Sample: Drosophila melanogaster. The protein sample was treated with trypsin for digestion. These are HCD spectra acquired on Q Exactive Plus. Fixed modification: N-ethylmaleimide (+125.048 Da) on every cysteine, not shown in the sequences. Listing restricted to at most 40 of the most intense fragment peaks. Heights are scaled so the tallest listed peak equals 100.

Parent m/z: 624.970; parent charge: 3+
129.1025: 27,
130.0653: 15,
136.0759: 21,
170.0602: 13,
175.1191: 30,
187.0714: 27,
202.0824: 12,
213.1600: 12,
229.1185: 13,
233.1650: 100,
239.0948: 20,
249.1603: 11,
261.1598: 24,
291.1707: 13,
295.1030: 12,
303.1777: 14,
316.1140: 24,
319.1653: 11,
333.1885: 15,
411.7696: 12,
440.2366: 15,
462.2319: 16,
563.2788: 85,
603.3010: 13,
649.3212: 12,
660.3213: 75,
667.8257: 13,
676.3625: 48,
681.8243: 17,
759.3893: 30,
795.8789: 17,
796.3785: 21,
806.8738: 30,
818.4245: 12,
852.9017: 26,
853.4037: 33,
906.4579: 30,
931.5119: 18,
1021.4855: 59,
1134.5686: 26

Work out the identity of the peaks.
y(1) = 175.1191 | y(2) = 303.1777 | y(3) = 440.2366 | y(4) = 603.3010 | y(5) = 660.3213 | y(6) = 759.3893 | y(7) = 906.4579 | y(8) = 1021.4855 | y(9) = 1134.5686 | y(10)(2+) = 649.3212 | y(13)(2+) = 806.8738 | b(2) = 261.1598 | a(2) = 233.1650 | internal-GE = 187.0714 | internal-LD = 229.1185 | internal-GEE = 316.1140 | imm. Y = 136.0759

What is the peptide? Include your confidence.
FLGEEYLDFVGYHQR
Estimated probability: 0.99
Not ruled out: none found
Likely interfering peptide: SNATDATSHHVAGIIDNIITEASR (4+, m/z 624.06): b(2) = 202.0824 | y(3) = 333.1885 | y(4) = 462.2319 | y(5) = 563.2788 | y(6) = 676.3625